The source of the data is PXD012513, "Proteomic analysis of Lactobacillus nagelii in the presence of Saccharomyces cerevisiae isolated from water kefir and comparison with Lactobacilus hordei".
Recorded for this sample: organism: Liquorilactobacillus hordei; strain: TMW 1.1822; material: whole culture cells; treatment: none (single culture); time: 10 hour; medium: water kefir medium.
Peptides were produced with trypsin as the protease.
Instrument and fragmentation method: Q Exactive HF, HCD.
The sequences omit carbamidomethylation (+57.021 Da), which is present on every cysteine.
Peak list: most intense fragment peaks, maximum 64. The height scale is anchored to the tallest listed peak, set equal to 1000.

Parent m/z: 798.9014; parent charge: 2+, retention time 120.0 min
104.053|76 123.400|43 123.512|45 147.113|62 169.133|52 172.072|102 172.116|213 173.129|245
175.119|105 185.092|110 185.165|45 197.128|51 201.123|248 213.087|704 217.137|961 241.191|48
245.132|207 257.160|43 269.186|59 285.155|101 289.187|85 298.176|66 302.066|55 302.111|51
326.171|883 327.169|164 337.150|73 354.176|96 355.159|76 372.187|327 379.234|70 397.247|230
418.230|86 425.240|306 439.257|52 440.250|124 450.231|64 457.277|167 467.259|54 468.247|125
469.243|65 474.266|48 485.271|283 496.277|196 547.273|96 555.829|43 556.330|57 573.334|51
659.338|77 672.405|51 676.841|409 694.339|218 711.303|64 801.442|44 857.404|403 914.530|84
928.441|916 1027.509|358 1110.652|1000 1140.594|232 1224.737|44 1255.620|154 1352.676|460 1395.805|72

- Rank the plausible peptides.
  1. MIPDLVAYFEEAAK | near certain, 99%

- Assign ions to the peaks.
  104.05 immonium M | 147.11 y1 | 185.09 internal PD-28 | 201.12 y2-17 | 213.09 internal PD | 217.14 a2 | 245.13 b2 | 289.19 y3 | 326.17 internal IPD | 418.23 y4 | 425.24 internal PDLV | 439.26 internal IPDL | 496.28 internal PDLVA | 547.27 y5 | 659.34 internal PDLVAY | 676.84 y12^2 | 694.34 y6 | 857.40 y7 | 928.44 y8 | 1027.51 y9 | 1140.59 y10 | 1255.62 y11 | 1352.68 y12